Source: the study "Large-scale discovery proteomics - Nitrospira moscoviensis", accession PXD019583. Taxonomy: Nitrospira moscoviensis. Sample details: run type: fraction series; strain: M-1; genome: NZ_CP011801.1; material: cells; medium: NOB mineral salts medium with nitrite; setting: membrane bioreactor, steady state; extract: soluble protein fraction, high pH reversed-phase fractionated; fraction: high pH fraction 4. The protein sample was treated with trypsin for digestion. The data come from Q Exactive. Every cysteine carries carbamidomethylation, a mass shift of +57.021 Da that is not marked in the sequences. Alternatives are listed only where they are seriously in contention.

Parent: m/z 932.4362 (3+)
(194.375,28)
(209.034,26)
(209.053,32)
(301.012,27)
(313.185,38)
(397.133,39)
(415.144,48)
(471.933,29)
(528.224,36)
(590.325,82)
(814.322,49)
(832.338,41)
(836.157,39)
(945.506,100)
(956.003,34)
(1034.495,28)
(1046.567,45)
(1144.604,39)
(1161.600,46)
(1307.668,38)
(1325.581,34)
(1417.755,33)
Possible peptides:
  QSTDLDGDPTTANATFNTGNAIAATATR [low]
Precursor neutral mass: 2794.287 Da
Assignments: {"945.506": "y10", "590.325": "y6", "814.322": "b8-H2O", "415.144": "b4-NH3", "1046.567": "y11", "832.338": "b8", "1307.668": "y13", "528.224": "b5-NH3"}